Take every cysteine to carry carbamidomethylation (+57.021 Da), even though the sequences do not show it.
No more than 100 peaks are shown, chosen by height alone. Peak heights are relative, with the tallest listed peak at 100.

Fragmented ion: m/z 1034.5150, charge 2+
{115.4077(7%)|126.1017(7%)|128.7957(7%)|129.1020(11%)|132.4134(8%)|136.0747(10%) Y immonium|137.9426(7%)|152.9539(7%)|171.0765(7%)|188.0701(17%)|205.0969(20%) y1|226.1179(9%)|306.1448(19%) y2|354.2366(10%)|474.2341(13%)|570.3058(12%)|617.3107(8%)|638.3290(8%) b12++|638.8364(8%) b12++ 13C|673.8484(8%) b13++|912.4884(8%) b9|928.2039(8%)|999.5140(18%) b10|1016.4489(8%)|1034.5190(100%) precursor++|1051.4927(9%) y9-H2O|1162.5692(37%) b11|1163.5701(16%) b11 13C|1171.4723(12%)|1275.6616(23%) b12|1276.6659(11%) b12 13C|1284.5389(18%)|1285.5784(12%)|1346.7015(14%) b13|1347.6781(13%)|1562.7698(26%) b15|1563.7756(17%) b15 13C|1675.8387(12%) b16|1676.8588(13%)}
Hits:
1) KILGQEGDASYLASEISTW - confident
Modifications: none; Precursor mass error: -0.3 ppm; Share of listed intensity explained: 63%; Source protein: Interleukin enhancer-binding factor 2 (ILF2, Q12905); Protein positions: 328-346; Taxon: Homo sapiens; Specificity: one end was not made by the enzyme

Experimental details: The sample was taken from Homo sapiens. Experimental condition: strain: HEK293T; material: cells; genotype: overexpression of FLAG-tagged LARS; extract: anti-FLAG affinity purification, in-gel digest of LARS band. Digestion was done with trypsin. The mass spectrometer used for acquisition was Orbitrap Eclipse.